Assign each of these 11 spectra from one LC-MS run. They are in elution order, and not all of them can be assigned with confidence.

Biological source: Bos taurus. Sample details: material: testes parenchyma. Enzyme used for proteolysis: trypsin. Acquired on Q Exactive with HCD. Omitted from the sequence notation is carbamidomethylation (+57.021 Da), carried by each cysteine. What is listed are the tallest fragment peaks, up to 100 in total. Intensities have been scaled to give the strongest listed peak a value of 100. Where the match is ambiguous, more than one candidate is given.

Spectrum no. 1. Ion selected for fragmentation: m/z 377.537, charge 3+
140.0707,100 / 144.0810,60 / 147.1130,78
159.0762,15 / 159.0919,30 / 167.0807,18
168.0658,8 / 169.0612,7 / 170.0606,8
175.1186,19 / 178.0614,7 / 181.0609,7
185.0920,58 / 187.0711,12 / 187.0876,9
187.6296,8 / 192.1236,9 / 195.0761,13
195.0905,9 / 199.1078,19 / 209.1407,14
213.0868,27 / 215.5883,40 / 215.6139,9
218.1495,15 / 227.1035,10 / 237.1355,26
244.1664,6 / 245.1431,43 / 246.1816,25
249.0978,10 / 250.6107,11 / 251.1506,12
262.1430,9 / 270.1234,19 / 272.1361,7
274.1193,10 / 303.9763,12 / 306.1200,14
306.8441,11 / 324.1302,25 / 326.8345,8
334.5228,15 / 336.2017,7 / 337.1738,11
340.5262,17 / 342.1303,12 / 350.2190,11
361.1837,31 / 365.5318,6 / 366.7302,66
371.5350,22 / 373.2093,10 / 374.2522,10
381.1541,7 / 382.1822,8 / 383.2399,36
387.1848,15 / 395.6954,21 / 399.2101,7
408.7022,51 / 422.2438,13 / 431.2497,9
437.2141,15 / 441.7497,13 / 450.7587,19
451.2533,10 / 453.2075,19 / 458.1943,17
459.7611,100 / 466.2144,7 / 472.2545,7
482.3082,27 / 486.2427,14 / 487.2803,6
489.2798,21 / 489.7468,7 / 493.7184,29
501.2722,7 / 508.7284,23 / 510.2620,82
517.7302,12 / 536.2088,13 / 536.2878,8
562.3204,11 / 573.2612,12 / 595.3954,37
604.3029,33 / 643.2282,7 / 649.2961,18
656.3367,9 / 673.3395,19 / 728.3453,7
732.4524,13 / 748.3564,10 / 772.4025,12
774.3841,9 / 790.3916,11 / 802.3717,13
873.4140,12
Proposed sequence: ET[Dehydrated]GEHLVHVK
Confidence in the match: more likely than not, 70%
Other possibilities: E[Dehydrated]TGEHLVHVK [less likely, 15%]
Source protein: Filamin A (FLNA, F1N169)
Neutral mass: 1129.589 Da
Explained peaks (first sequence): [(459.7611, "y8^2"), (147.1130, "y1"), (366.7302, "y6^2"), (185.0920, "a2"), (595.3954, "y5"), (383.2399, "y3"), (482.3082, "y4"), (213.0868, "b2"), (324.1302, "internal GEH"), (246.1816, "y2"), (371.5350, "p-H2O^3"), (450.7587, "y8-H2O^2"), (649.2961, "b6"), (437.2141, "internal GEHL"), (334.5228, "y9^3"), (306.1200, "internal GEH-H2O"), (422.2438, "y7-H2O^2"), (536.2088, "b5"), (195.0761, "b2-H2O"), (732.4524, "y6"), (350.2190, "internal HLV"), (306.8441, "y8^3"), (748.3564, "b7"), (451.2533, "y8-NH3^2"), (192.1236, "y3^2"), (431.2497, "y7^2"), (336.2017, "internal VHV"), (487.2803, "internal HLVH")]

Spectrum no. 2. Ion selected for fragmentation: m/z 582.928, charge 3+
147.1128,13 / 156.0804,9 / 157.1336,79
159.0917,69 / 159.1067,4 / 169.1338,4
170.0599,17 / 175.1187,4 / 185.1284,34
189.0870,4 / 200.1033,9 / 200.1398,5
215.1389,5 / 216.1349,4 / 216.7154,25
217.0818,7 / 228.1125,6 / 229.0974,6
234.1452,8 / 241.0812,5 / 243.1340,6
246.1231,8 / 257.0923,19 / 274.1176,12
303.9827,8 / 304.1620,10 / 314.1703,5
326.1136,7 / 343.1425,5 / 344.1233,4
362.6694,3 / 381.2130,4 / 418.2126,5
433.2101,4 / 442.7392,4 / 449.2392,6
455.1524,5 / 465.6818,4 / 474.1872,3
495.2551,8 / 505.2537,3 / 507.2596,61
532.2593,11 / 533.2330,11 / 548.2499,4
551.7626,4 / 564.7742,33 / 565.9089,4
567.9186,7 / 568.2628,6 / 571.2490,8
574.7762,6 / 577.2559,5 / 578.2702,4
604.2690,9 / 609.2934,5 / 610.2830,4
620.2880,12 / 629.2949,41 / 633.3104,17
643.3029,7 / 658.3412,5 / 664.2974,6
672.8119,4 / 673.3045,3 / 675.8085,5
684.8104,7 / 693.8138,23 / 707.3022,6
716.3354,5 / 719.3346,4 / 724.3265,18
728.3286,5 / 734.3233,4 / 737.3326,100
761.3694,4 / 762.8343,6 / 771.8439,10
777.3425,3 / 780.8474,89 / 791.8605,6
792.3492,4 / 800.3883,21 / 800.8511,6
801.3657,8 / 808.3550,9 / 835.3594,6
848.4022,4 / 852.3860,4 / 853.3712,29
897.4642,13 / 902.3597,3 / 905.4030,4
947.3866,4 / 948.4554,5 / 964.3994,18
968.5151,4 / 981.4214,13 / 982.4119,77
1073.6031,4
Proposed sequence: WSSEEDGRPVAGGDRE
Confidence in the match: almost certain, 99%
Other possibilities: none
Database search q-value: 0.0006
Source protein: Insulin-like 3 (INSL3, O77801)
Neutral mass: 1745.762 Da
Cleavage: one end was not made by the enzyme
Explained peaks: [(737.3326, "y14^2"), (780.8474, "y15^2"), (159.0917, "imm(W)"), (507.2596, "y10^2"), (629.2949, "y12^2"), (564.7742, "y11^2"), (693.8138, "y13^2"), (800.3883, "y8"), (620.2880, "y12-H2O^2"), (274.1176, "b2"), (533.2330, "y5"), (304.1620, "y2"), (771.8439, "y15-H2O^2"), (604.2690, "y6"), (246.1231, "a2"), (217.0818, "internal SE"), (684.8104, "y13-H2O^2"), (577.2559, "p-NH3^3"), (343.1425, "b3-H2O"), (728.3286, "y14-H2O^2"), (947.3866, "b8"), (189.0870, "internal SE-CO"), (465.6818, "b8-NH3^2")]

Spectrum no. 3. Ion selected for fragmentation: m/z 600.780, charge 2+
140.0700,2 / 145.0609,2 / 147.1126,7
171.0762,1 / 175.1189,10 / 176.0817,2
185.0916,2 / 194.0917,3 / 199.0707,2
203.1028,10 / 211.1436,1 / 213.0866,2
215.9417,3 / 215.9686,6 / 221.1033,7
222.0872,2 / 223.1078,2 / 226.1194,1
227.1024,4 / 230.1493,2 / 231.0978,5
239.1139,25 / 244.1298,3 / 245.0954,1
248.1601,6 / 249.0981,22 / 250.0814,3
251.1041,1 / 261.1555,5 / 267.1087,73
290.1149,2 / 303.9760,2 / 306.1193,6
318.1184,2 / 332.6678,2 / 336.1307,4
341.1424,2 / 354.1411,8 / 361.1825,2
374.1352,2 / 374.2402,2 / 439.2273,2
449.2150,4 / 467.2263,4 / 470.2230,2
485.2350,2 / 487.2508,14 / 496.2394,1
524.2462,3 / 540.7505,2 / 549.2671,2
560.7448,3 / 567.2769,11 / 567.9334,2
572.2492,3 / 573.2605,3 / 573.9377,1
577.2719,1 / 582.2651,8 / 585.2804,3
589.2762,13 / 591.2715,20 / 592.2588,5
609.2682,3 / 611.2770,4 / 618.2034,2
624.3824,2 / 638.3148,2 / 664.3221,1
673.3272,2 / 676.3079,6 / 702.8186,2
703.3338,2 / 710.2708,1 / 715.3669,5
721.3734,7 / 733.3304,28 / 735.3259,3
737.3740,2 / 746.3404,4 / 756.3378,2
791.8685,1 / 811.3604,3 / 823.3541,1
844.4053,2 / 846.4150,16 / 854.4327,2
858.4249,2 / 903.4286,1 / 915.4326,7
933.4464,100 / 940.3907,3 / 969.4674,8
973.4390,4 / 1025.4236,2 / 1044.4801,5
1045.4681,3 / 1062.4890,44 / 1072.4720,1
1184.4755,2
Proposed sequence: HESLGSPMGER as its M+1 isotope
Confidence in the match: almost certain, 99%
Other possibilities: none
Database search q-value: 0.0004
Source protein: Starch-binding domain-containing protein 1 (STBD1, E1BAJ4)
Neutral mass: 1199.545 Da (M+1 peak)
Explained peaks: [(933.4464, "y9"), (267.1087, "b2"), (1062.4890, "y10"), (733.3304, "y7"), (239.1139, "a2"), (249.0981, "b2-H2O"), (591.2715, "p-H2O^2"), (846.4150, "y8"), (589.2762, "y5"), (175.1189, "y1"), (354.1411, "b3"), (915.4326, "y9-H2O"), (676.3079, "y6"), (1044.4801, "y10-H2O"), (336.1307, "b3-H2O"), (449.2150, "b4-H2O"), (467.2263, "b4"), (611.2770, "b6"), (1045.4681, "y10-NH3"), (572.2492, "y5-NH3"), (524.2462, "b5"), (439.2273, "a4"), (361.1825, "y3"), (185.0916, "internal SP"), (145.0609, "internal GS")]

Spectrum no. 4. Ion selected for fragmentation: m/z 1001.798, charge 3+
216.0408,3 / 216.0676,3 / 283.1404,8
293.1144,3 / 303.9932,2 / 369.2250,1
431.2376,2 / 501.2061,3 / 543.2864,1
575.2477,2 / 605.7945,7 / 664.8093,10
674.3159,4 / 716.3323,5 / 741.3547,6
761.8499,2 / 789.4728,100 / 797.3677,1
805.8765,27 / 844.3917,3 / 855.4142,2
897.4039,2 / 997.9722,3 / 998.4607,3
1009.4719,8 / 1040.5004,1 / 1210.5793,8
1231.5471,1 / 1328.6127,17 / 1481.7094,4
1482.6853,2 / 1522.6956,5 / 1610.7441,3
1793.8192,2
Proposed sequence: GDRGDP[Oxidation]GPAGLP[Oxidation]GSQGAP[Oxidation]GTP[Oxidation]GPVGAP[Oxidation]GDAGQR
Confidence in the match: less likely, 35%
Other possibilities: none
Neutral mass: 3002.372 Da
Explained peaks: [(283.1404, "internal GPAG"), (1210.5793, "y13"), (1009.4719, "b11"), (605.7945, "y13^2"), (741.3547, "y16^2"), (1522.6956, "b17"), (716.3323, "y7"), (1481.7094, "y16"), (997.9722, "y22^2"), (844.3917, "y9"), (501.2061, "b5"), (761.8499, "b17^2"), (431.2376, "y4"), (1793.8192, "b20"), (897.4039, "b20^2")]

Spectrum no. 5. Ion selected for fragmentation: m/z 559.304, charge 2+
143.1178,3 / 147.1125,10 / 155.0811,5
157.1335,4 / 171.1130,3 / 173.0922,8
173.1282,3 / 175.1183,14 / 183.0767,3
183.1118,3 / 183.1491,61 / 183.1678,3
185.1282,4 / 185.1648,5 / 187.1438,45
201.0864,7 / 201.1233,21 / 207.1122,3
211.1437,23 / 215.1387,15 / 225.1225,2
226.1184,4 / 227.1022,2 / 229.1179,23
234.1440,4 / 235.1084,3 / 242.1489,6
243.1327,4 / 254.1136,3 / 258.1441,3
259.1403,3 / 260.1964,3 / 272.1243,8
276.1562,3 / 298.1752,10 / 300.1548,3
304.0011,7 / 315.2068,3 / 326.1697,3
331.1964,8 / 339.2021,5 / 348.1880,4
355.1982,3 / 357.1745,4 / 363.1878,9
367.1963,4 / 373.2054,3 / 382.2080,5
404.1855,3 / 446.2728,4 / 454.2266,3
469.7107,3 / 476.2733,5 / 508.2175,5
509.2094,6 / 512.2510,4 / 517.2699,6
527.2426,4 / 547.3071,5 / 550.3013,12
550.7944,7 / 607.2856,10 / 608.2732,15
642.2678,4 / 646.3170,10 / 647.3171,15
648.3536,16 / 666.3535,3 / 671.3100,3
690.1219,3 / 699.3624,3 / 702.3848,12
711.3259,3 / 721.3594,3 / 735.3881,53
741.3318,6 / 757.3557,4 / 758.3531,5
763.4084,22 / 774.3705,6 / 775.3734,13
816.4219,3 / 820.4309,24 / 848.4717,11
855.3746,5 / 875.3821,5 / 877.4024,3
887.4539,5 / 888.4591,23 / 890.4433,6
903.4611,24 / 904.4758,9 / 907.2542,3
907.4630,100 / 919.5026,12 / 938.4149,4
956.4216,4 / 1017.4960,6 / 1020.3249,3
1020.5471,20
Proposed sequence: PLSGPGYTGIR
Confidence in the match: almost certain, 99%
Other possibilities: none
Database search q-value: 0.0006
Source protein: Ubiquitin carboxyl-terminal hydrolase (USP5, F1N3P2)
Neutral mass: 1116.593 Da
Explained peaks: [(907.4630, "y9"), (183.1491, "a2"), (820.4309, "y8"), (211.1437, "b2"), (763.4084, "y7"), (1020.5471, "y10"), (175.1183, "y1"), (550.3013, "p-H2O^2"), (298.1752, "b3"), (550.7944, "p-NH3^2"), (890.4433, "y9-NH3"), (382.2080, "y7^2"), (446.2728, "y4"), (666.3535, "y6"), (373.2054, "y7-H2O^2"), (355.1982, "b4"), (258.1441, "internal LSG")]

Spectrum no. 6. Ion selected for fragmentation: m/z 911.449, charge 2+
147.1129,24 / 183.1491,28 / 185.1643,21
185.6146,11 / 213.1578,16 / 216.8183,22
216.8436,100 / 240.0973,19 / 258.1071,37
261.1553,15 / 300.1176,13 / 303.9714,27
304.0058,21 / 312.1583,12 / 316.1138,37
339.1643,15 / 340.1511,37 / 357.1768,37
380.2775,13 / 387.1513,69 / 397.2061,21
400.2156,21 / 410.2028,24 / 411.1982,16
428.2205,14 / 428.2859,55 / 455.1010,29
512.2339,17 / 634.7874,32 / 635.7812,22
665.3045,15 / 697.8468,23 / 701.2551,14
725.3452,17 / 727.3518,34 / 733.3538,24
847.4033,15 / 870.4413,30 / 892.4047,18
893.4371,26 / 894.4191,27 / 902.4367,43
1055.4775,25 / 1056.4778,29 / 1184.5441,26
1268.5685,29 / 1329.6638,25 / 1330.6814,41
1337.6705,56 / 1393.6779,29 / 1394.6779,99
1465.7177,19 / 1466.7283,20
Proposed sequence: QEVAPIQYNIM[Oxidation]EQNK as its M+1 isotope
Confidence in the match: about even, 50%
Other possibilities: QEVAPIQ[Deamidated]YNIM[Oxidation]EQNK [about even, 40%]; QEVAPIQYN[Deamidated]IM[Oxidation]EQNK [less likely, 5%]
Source protein: Roundabout guidance receptor 1 (ROBO1, A0AAA9SYD9)
Neutral mass: 1820.883 Da (M+1 peak)
Explained peaks (first sequence): [(1394.6779, "y11 M+1"), (902.4367, "p-NH3^2"), (357.1768, "b3"), (258.1071, "b2"), (340.1511, "b3-NH3"), (1056.4778, "y8 M+1"), (1393.6779, "y11"), (1055.4775, "y8"), (410.2028, "b4-H2O"), (147.1129, "y1"), (397.2061, "internal EVAP"), (240.0973, "b2-H2O"), (892.4047, "y7"), (339.1643, "b3-H2O"), (261.1553, "y2"), (665.3045, "y5"), (428.2205, "b4")]

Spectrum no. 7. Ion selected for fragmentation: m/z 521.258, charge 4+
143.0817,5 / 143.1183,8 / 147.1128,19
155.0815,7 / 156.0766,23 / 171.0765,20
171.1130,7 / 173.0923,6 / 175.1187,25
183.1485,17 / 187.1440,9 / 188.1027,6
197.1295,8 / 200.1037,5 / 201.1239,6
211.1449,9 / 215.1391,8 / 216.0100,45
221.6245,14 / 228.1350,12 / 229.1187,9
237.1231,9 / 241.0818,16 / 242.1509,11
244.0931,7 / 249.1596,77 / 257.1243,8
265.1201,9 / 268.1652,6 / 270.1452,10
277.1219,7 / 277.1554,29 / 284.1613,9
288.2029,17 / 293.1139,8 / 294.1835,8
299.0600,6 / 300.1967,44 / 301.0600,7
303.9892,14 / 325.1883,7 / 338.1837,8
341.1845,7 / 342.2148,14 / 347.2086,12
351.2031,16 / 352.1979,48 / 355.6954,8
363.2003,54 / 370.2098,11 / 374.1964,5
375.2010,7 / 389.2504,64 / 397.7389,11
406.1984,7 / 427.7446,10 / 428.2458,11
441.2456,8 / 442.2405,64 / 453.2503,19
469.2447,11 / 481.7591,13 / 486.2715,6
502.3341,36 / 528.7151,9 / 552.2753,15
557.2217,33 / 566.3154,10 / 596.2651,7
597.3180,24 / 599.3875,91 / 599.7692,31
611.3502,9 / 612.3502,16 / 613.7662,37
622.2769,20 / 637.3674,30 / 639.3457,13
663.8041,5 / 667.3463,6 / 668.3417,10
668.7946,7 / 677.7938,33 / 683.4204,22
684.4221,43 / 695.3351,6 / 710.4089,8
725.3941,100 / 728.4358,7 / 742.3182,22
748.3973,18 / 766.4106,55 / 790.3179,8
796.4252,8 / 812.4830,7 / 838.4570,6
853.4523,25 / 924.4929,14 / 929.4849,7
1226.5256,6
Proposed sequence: YTCHVQ[Deamidated]HEGLQEPLTLR
Confidence in the match: highly likely, 95%
Other possibilities: none
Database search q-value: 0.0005
Neutral mass: 2081.003 Da
Explained peaks: [(599.3875, "y5"), (389.2504, "y3"), (300.1967, "y5^2"), (613.7662, "b10^2"), (502.3341, "y4"), (557.2217, "b9^2"), (677.7938, "b11^2"), (175.1187, "y1"), (742.3182, "b12^2"), (288.2029, "y2"), (265.1201, "b2"), (237.1231, "a2"), (528.7151, "b8^2"), (790.3179, "b6"), (728.4358, "y6"), (668.7946, "b11-H2O^2"), (1226.5256, "b10")]

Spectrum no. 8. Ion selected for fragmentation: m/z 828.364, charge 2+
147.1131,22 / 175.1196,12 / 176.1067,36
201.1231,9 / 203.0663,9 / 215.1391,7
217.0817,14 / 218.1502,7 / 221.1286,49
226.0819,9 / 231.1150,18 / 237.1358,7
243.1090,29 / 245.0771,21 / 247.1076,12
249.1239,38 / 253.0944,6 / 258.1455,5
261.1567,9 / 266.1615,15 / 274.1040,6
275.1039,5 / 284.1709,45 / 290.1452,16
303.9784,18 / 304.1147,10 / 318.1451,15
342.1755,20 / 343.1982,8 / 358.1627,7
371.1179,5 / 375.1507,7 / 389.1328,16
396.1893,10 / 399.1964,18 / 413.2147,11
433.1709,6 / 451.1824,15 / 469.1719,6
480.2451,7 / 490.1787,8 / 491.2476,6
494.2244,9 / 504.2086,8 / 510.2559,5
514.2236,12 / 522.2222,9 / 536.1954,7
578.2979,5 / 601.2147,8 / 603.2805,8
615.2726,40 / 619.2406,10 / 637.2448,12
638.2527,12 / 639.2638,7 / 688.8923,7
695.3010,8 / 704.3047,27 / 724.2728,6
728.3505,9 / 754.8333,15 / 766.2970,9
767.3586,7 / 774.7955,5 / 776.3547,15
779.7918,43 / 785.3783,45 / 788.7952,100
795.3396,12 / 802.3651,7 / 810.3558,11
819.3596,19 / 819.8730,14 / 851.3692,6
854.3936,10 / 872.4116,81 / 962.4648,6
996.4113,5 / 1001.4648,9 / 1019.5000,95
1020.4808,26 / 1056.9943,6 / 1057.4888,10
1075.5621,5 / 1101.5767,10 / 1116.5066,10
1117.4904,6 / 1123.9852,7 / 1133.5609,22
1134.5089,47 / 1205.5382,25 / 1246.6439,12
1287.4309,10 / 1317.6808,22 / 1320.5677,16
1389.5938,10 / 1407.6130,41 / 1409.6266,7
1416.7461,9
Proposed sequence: FTSDADFSGITDDHK
Confidence in the match: almost certain, 99%
Other possibilities: none
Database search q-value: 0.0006
Neutral mass: 1654.713 Da
Cleavage: one end was not made by the enzyme
Explained peaks: [(872.4116, "y8"), (221.1286, "a2"), (1134.5089, "y10"), (785.3783, "y7"), (284.1709, "y2"), (1407.6130, "y13"), (615.2726, "y5"), (249.1239, "b2"), (704.3047, "y13^2"), (1205.5382, "y11"), (147.1131, "y1"), (819.3596, "p-H2O^2"), (231.1150, "b2-H2O"), (399.1964, "y3"), (1320.5677, "y12"), (389.1328, "internal SDAD"), (451.1824, "b4"), (266.1615, "y2-H2O"), (754.8333, "y14^2"), (318.1451, "b3-H2O"), (217.0817, "internal TD"), (514.2236, "y4"), (637.2448, "b6"), (854.3936, "y8-H2O"), (619.2406, "b6-H2O"), (304.1147, "internal TSD"), (1116.5066, "y10-H2O"), (1389.5938, "y13-H2O"), (522.2222, "b5"), (203.0663, "internal SD"), (494.2244, "a5"), (766.2970, "b7-H2O"), (1001.4648, "y9-H2O"), (728.3505, "y6"), (504.2086, "b5-H2O"), (603.2805, "y11^2"), (695.3010, "y13-H2O^2"), (375.1507, "internal TSDA"), (215.1391, "internal IT"), (767.3586, "y7-H2O"), (253.0944, "internal DH"), (433.1709, "b4-H2O"), (1117.4904, "y10-NH3"), (274.1040, "internal SDA"), (258.1455, "internal SGI")]

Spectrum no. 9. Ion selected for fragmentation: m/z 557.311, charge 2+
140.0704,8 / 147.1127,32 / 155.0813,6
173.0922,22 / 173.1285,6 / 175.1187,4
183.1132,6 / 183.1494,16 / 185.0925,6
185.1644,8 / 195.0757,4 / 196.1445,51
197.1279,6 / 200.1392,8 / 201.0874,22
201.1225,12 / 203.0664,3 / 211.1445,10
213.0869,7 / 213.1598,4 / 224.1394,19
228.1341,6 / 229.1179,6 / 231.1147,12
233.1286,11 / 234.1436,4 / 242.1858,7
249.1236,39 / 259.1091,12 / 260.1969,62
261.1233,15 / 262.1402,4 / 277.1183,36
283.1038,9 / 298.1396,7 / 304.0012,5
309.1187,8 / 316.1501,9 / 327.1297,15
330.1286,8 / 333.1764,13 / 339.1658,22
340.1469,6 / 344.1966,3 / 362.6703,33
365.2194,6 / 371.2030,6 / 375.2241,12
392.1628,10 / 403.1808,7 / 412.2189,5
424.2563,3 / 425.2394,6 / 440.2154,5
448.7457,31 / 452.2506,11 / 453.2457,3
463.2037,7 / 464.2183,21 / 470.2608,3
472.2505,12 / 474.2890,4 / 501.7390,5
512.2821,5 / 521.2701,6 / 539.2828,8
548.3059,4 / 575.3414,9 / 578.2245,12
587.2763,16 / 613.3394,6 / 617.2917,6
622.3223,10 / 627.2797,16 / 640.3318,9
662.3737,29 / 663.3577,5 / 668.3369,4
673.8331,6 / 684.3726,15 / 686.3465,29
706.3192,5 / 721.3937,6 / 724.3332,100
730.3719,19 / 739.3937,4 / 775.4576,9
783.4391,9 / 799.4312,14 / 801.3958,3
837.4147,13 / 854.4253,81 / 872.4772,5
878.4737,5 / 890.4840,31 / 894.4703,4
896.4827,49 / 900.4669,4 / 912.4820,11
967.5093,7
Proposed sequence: QID[Dehydrated]LSTVDLK
Confidence in the match: less likely, 35%
Other possibilities: none
Neutral mass: 1112.607 Da
Explained peaks: [(854.4253, "b8"), (260.1969, "y2"), (147.1127, "y1"), (662.3737, "y6"), (339.1658, "b3"), (224.1394, "b2-H2O"), (375.2241, "y3"), (452.2506, "b4"), (622.3223, "b6-H2O"), (640.3318, "b6"), (775.4576, "y7"), (575.3414, "y5"), (316.1501, "internal TVD"), (539.2828, "b5"), (967.5093, "b9"), (298.1396, "internal D[Dehydrated]LS"), (242.1858, "y2-H2O"), (403.1808, "internal STVD"), (721.3937, "b7-H2O"), (521.2701, "b5-H2O"), (872.4772, "y8"), (739.3937, "b7"), (548.3059, "p-H2O^2"), (474.2890, "y4"), (424.2563, "a4")]

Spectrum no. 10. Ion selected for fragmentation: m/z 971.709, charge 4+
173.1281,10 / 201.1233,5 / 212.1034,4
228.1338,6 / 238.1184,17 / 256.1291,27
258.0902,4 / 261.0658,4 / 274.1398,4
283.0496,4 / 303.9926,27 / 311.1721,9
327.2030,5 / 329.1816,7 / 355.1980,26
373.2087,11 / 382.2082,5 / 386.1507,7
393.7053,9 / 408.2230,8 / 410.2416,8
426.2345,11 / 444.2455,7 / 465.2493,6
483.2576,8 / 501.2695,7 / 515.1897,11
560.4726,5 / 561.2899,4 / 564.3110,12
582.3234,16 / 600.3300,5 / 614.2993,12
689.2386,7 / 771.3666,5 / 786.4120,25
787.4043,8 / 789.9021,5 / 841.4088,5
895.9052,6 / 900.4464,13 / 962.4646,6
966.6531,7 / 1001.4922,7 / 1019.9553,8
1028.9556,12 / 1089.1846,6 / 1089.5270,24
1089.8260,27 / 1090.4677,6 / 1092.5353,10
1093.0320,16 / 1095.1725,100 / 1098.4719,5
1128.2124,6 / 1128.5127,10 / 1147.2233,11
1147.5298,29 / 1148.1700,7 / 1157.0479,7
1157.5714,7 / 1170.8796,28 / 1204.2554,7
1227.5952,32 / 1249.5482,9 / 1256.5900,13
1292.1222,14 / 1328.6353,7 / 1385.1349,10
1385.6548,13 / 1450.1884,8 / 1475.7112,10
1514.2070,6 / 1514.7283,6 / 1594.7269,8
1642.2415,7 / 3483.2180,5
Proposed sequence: ATTVAGVPCQ[Deamidated]EWAAQEPHHHSIFTPETNPQSGLER
Confidence in the match: about even, 45%
Other possibilities: ATTVAGVPCQEWAAQEPHHHSIFTPETNPQSGLER as its M+1 isotope [about even, 45%]
Source protein: Plasminogen (PLG, E1B726)
Neutral mass: 3882.807 Da
Explained peaks (first sequence): [(1227.5952, "y11"), (1147.5298, "y30^3"), (256.1291, "b3-H2O"), (355.1980, "b4-H2O"), (786.4120, "y7"), (582.3234, "b7-H2O"), (1093.0320, "y19^2 M+1"), (1292.1222, "y23^2"), (900.4464, "y8"), (1256.5900, "y22^2"), (614.2993, "y11^2"), (426.2345, "b5-H2O"), (373.2087, "b4"), (1092.5353, "y19^2"), (1128.5127, "y29^3"), (1475.7112, "y13"), (1385.1349, "y24^2"), (393.7053, "y7^2"), (483.2576, "b6-H2O"), (444.2455, "b5"), (1328.6353, "y12"), (1157.0479, "y20^2"), (329.1816, "internal TVAG"), (1001.4922, "y9"), (501.2695, "b6"), (228.1338, "internal VAG"), (1514.2070, "y26^2"), (1098.4719, "b11-NH3"), (600.3300, "b7"), (327.2030, "internal VAGV"), (274.1398, "b3"), (561.2899, "y5")]

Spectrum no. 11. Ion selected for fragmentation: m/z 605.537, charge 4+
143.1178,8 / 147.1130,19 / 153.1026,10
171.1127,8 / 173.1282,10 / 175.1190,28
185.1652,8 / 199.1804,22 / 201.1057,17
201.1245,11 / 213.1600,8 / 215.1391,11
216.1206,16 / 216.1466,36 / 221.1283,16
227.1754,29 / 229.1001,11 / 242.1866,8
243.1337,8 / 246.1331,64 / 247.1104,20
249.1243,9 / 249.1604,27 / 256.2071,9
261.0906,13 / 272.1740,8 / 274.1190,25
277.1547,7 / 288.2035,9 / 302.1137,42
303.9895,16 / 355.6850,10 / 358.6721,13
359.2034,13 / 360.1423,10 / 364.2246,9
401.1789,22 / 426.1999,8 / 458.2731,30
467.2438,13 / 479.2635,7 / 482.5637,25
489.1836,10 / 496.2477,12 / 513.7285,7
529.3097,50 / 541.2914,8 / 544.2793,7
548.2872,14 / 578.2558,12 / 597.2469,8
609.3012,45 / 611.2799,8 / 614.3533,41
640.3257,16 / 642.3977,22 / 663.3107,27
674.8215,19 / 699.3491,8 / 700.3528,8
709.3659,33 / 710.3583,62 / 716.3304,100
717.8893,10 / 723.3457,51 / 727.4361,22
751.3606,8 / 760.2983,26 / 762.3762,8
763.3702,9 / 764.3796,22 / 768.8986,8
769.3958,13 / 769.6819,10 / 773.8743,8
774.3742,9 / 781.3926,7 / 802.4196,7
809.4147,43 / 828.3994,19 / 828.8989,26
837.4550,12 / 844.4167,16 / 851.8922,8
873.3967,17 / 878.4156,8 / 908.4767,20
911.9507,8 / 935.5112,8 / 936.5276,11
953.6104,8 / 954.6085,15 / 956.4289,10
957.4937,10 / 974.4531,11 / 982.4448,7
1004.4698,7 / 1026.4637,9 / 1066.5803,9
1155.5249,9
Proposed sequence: ICAN[Deamidated]HYITPMMELKPNAGSDR
Confidence in the match: highly likely, 95%
Other possibilities: none
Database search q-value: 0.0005
Source protein: Ran-specific GTPase-activating protein (RANBP1, Q3T0M7)
Neutral mass: 2418.119 Da
Explained peaks: [(716.3304, "y7"), (723.3457, "y13^2"), (609.3012, "y11^2"), (175.1190, "y1"), (760.2983, "b6"), (274.1190, "b2"), (482.5637, "y13^3"), (674.8215, "y12^2"), (873.3967, "b7"), (844.4167, "y8"), (358.6721, "y7^2"), (974.4531, "b8"), (956.4289, "b8-H2O"), (360.1423, "internal PMM"), (957.4937, "y9"), (489.1836, "internal PMME"), (774.3742, "y14^2 M+1"), (911.9507, "y16^2"), (597.2469, "b5"), (773.8743, "y14^2"), (479.2635, "y9^2")]